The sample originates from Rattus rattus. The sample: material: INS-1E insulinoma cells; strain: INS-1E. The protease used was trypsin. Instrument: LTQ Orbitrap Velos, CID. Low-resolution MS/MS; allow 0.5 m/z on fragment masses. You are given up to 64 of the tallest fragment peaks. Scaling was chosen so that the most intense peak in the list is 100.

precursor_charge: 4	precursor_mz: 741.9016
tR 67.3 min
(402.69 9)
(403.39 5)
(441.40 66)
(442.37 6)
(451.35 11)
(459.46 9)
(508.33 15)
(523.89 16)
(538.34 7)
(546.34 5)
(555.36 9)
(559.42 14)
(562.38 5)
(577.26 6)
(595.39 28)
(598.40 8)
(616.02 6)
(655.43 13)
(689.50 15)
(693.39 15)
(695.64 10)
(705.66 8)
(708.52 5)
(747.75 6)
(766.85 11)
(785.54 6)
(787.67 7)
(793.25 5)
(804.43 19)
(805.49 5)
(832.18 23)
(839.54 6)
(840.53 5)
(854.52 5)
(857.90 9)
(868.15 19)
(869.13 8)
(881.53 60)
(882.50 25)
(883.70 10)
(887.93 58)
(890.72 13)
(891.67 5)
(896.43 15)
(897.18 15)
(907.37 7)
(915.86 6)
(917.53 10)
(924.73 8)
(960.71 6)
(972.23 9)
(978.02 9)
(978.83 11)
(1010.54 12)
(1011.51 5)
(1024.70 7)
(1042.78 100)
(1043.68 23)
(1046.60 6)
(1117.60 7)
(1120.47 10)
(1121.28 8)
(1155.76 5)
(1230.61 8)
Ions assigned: 451.35 (y1 +K[+304.2054]) | 508.33 (y2 +G) | 655.43 (y3 +M[+15.9949]) | 881.53 (y5 +PE) | 441.40 (y5^2) | 1010.54 (y6 +E) | 868.15 (y9^2 +K[+304.2054]EY) | 924.73 (y10^2 +L) | 1024.70 (y12^2 +EA) | 804.43 (b5) | 917.53 (b6 +I) | 459.46 (b6^2) | 1046.60 (b7 +E) | 1117.60 (b8 +A) | 559.42 (b8^2) | 1230.61 (b9 +L) | 832.18 (b10^2 +K[+304.2054]) | 896.43 (b11^2 +E) | 978.02 (b12^2 +Y) | 1042.78 (b13^2 +E) | 1155.76 (b15^2 +PE) | 887.93 (b11-H2O^2 or b11-NH3^2) | 805.49 (b5 13C) | 882.50 (y5 13C) | 1011.51 (y6 13C)
Likeliest peptide: [+304.2054]-NAENAIEALK[+304.2054]EYEPEM[+15.9949]GK[+304.2054]
Confidence: fairly confident, 90%
Runners-up: nothing close
Modified residues: an iTRAQ 8-plex tag on the N-terminus, an iTRAQ 8-plex tag on K10, oxidation on M16 and an iTRAQ 8-plex tag on K18
Calculated monoisotopic mass: 2963.5678 Da
Precursor mass error: +3.2 ppm
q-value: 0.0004
Observed mass: 2963.577 Da
Order not shown by the fragments: N1-A5, P14-E15